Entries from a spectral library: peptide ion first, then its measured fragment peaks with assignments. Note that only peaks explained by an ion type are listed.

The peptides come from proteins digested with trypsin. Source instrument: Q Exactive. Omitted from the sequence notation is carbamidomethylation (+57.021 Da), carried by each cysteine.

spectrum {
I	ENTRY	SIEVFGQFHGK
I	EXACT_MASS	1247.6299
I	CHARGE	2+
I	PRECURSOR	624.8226
120.08: 16% F immonium
129.10: 15% y_1-H2O
130.09: 3% y_1-NH3
147.11: 6% y_1
173.13: 100% a_2
183.11: 7% b_2-H2O
186.09: 2% int. GQ
186.12: 2% y_2-H2O
195.09: 7% int. HG
201.12: 52% b_2
204.13: 8% y_2
215.14: 2% int. IE-CO
219.15: 2% int. VF-CO
229.12: 4% int. EV
243.13: 3% int. IE
247.14: 1% int. VF
257.14: 4% int. FH-CO
285.13: 6% int. FH
312.16: 2% b_3-H2O
323.18: 4% y_3-H2O
330.17: 19% b_3
333.16: 8% int. FGQ
341.19: 23% y_3
410.71: 2% y_7++
432.22: 2% int. VFGQ
488.26: 9% y_4
599.30: 2% y_5-NH3
616.32: 2% y_5
673.34: 14% y_6
820.41: 19% y_7
919.48: 5% y_8
1030.51: 3% y_9-H2O
1031.50: 2% y_9-NH3
1048.52: 6% y_9
}
Assignment confidence: 0.99